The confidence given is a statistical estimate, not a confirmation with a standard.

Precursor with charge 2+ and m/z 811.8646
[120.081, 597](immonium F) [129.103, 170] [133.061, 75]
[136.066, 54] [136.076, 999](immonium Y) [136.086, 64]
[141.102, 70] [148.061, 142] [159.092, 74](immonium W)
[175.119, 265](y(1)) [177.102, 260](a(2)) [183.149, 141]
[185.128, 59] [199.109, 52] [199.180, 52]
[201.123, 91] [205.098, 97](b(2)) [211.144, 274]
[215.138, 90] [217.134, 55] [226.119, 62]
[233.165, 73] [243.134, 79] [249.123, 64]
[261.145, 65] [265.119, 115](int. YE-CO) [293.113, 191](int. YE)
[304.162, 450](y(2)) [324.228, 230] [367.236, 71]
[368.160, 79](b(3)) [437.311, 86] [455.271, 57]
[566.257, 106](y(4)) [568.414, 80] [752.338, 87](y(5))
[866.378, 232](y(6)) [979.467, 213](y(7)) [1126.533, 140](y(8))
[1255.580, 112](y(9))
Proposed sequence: GFYEFLNWFDER (99%)
PTMs: none
Elemental formula: C79H99N17O21
Monoisotopic mass: 1621.7201 Da
Mass error: -3.4 ppm
Matched intensity: 64%
Backbone bonds with an ion: 9 of 11
Neutral mass: 1621.715 Da
Residues the ladder does not order: G1-F2, F9-D10

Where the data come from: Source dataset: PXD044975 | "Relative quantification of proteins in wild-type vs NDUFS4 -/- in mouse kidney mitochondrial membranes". Species sampled: Mus musculus. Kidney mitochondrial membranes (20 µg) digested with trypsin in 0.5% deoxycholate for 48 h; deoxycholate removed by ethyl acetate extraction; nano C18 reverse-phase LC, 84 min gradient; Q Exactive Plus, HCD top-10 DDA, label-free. Sample conditions: material: kidney mitochondrial membranes; genotype: wild type; health: healthy; time: age 4-5 weeks. Proteolytic enzyme: trypsin. Fragment ions were generated by HCD.